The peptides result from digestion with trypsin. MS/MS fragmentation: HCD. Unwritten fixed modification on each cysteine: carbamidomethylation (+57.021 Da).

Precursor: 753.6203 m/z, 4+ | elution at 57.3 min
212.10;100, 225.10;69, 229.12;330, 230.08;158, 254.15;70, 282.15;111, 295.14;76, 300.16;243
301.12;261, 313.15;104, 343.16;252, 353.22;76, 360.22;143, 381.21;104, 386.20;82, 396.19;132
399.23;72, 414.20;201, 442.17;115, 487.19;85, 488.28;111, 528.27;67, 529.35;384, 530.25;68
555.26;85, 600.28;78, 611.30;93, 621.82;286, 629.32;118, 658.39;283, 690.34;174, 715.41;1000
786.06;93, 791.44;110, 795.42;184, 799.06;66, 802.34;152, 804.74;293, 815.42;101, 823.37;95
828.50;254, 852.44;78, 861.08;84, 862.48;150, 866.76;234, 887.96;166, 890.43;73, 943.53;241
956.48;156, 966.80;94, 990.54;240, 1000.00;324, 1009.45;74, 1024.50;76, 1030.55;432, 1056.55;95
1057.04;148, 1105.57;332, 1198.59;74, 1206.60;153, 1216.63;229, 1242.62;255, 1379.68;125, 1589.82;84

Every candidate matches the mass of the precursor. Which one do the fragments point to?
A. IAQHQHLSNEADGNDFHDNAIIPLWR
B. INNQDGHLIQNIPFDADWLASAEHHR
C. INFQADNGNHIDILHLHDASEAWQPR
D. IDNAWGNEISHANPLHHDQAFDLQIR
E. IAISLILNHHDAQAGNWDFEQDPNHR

D, i.e. IDNAWGNEISHANPLHHDQAFDLQIR. Ion matches (b and y): 1 for A, 2 for B, 2 for C, 25 for D and 1 for E.

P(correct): 99%
Matched peaks:
212.10  NP internal
225.10  SH internal
229.12  b2
230.08  DN internal
301.12  DNA internal
343.16  b3
386.20  a4
396.19  b4-18
414.20  b4
487.19  DNAW internal
529.35  y4
600.28  b5
621.82  y10^2+
690.34  y11^2+
791.44  y6
795.42  y13^2+
804.74  y21^3+
852.44  y14^2+
862.48  y7
866.76  y22^3+
887.96  y15^2+
890.43  y23^3+
956.48  y16^2+
966.80  y25^3+
990.54  y8
1000.00  y17^2+
1056.55  y18^2+
1057.04  y18^2+ M+1
1105.57  y9
1206.60  y21^2+
1242.62  y10
1379.68  y11
1589.82  y13
Likely also present: EAVVETPNTTWSDIGGLQNVK, 3+, precursor 753.38. Ions: b3 300.16, y3 360.22, b4 399.23, y4 488.28, b5 528.27, b6 629.32, y6 658.39, y7 715.41, y8 828.50, y10 1030.55, y11 1216.63